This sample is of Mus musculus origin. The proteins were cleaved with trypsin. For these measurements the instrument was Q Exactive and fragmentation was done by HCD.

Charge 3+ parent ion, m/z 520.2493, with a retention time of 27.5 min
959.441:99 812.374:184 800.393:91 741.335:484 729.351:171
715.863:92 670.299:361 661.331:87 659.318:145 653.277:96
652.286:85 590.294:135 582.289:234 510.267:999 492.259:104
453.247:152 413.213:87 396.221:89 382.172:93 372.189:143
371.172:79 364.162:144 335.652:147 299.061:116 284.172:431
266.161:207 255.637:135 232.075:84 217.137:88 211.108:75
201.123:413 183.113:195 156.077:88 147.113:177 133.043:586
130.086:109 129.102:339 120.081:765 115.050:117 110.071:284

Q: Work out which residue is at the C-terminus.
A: Lysine [K].

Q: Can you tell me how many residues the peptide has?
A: The peptide is 12 residues long.

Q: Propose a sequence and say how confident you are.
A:
1) EVK[GG]EFAAC[Carbamidomethyl]PEHK (firm)

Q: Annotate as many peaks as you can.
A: 110.07 (immonium H); 120.08 (immonium F); 129.10 (y1-H2O); 130.09 (y1-NH3); 133.04 (immonium C(cam)); 147.11 (y1); 201.12 (a2); 211.11 (b2-H2O); 232.08 (int AC[Carbamidomethyl]); 255.64 (y4++); 266.16 (y2-H2O); 284.17 (y2); 335.65 (y5++); 364.16 (int PEH); 371.17 (y6++); 372.19 (int K[GG]E); 413.21 (y3); 453.25 (b3-H2O); 492.26 (y4-H2O); 510.27 (y4); 582.29 (b4-H2O); 590.29 (int K[GG]EFA); 652.29 (y5-H2O); 653.28 (y5-NH3); 670.30 (y5); 729.35 (b5-H2O); 741.34 (y6); 800.39 (b6-H2O); 812.37 (y7); 959.44 (y8)

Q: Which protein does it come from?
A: Caspase-1 (Casp1, P29452), residues 213 to 224.